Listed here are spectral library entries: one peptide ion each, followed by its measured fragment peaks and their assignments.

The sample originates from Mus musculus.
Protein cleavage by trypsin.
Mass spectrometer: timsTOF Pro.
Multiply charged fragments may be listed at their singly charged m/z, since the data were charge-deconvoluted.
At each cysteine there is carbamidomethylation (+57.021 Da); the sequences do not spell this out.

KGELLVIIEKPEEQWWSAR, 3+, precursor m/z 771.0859
(541.333 1) b5;
(640.402 3) b6;
(705.344 2) y5;
(753.485 2) b7;
(866.573 2) b8;
(962.445 1) y7;
(1188.540 8) y9;
(1317.635 2);
(1533.804 2);
(1543.312 4);
(1558.764 2) y12;
(1671.848 3) y13;
(1770.918 3) y14;
(1883.998 2) y15;
(1997.088 1) y16;
(2183.144 3) y18;
(2294.213 5);
(2309.282 8);
(2311.239 100) p;
(2777.494 1);
(2836.537 1)
Confidence: secure

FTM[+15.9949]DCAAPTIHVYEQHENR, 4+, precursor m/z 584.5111
(359.099 7);
(362.180 5);
(395.159 6);
(421.254 6);
(423.099 8) int M[+15.9949]DC;
(435.205 6);
(449.250 8) int PTIH;
(524.146 6) int TM[+15.9949]DC;
(525.224 7);
(538.516 6);
(543.736 6);
(548.318 10) int PTIHV;
(555.260 19) y4;
(562.195 6);
(593.656 6);
(607.782 9);
(610.285 8);
(617.799 5);
(625.310 6);
(671.221 7) b5;
(675.309 5);
(676.337 5);
(683.334 25);
(683.392 7);
(707.379 9);
(723.378 7);
(742.253 6) b6;
(753.371 8);
(763.375 11);
(796.449 7);
(812.362 12) y6;
(813.293 10) b7;
(832.911 15) y14 2+;
(871.451 6);
(945.495 8);
(949.421 6);
(975.426 48) y7;
(1058.474 9);
(1074.494 18) y8;
(1075.497 18) y8 13C;
(1167.672 13);
(1193.541 13) y9-H2O;
(1211.556 68) y9;
(1246.600 11);
(1296.717 7);
(1324.629 28) y10;
(1330.585 6);
(1385.708 6);
(1418.650 8);
(1425.687 16) y11;
(1473.616 6);
(1522.739 100) y12;
(1576.760 5) y13-NH3;
(1594.779 39);
(1725.247 6);
(1754.729 6);
(1824.845 22) y15;
(1939.870 20) y16;
(2022.906 8) y17-CH4SO;
(2070.868 7);
(2087.927 8);
(2124.955 10);
(2188.940 7);
(2339.966 6)
Confidence: secure

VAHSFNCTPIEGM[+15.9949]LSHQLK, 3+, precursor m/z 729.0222
(239.113 4);
(296.129 3);
(308.172 6) b3;
(340.189 3) int PIE;
(388.256 3) y3;
(395.199 4) b4;
(408.672 4) b7 2+;
(413.693 4);
(415.212 3);
(465.247 6) y8 2+;
(514.241 4);
(525.311 4) y4;
(542.818 4);
(550.270 4);
(579.323 4);
(611.287 4);
(612.346 12) y5;
(652.410 3);
(657.320 7);
(657.806 4);
(678.392 7);
(693.373 3);
(718.387 3);
(722.380 3);
(725.343 4);
(725.428 9) y6;
(730.826 11) b13 2+;
(747.288 5);
(783.400 4);
(798.387 4);
(799.337 3);
(808.371 4);
(809.362 5);
(816.344 8) b7;
(826.378 4);
(865.491 8) y8-CH4SO;
(899.386 7) b8-H2O;
(900.369 4) b8-NH3;
(907.455 3);
(917.391 23) b8;
(929.487 18) y8;
(931.479 4);
(995.535 3);
(1009.475 7);
(1040.514 6) y9-H2O;
(1058.526 13) y9;
(1183.688 7);
(1204.670 9) y11-CH4SO;
(1250.651 5) y11-H2O;
(1268.668 28) y11;
(1298.703 3);
(1311.621 6);
(1357.694 3);
(1370.709 6);
(1439.743 15);
(1455.795 23);
(1877.885 9) y16;
(2014.940 23) y17;
(2037.950 4);
(2085.980 9) y18;
(2122.052 10);
(2167.044 5);
(2185.053 100) p;
(2684.774 3)
Confidence: secure